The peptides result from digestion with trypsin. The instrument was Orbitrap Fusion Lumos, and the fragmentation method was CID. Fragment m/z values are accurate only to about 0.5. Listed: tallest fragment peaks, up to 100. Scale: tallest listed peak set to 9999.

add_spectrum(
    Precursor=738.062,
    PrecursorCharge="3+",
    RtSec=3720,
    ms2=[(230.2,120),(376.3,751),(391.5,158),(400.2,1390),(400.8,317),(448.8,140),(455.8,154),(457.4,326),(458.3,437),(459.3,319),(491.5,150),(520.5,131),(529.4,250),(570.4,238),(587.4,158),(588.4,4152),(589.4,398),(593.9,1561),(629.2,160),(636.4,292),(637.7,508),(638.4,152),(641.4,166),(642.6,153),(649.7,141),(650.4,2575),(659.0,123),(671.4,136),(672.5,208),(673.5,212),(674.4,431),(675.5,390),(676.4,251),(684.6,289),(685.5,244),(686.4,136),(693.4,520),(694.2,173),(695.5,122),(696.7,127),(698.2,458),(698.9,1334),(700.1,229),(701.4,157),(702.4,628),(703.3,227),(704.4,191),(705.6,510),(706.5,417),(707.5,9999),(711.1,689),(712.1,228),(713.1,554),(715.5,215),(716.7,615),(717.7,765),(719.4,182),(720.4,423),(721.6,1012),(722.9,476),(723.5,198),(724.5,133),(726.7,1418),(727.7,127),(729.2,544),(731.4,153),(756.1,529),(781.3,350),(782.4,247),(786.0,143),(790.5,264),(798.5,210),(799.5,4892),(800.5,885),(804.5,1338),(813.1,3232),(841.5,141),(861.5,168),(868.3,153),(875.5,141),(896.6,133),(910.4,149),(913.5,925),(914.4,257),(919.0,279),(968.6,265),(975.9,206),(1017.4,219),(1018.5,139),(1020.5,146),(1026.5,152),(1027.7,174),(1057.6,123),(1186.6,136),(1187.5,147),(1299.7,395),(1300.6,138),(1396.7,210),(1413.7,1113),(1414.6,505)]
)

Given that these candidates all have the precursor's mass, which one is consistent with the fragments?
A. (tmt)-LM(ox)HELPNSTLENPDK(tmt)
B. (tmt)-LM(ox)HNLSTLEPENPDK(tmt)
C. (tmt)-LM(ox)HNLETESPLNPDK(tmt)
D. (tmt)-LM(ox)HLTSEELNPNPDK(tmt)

The peptide is (tmt)-LM(ox)HLTSEELNPNPDK(tmt) (D).

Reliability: 99%
Peak annotations: 376.3 = y1, 400.2 = y5++, 457.4 = y6++, 529.4 = b7++, 570.4 = y3-H2O, 588.4 = y3, 589.4 = y3 M+1, 593.9 = b8++, 650.4 = b9++, 702.4 = y4, 703.3 = y4 M+1, 707.5 = b10++, 756.1 = b11++, 799.5 = y5, 800.5 = y5 M+1, 813.1 = b12++, 913.5 = y6, 914.4 = y6 M+1, 919.0 = b14++, 1026.5 = y7, 1057.6 = b7, 1186.6 = b8, 1299.7 = b9, 1300.6 = b9 M+1, 1396.7 = b10-NH3, 1413.7 = b10, 1414.6 = b10 M+1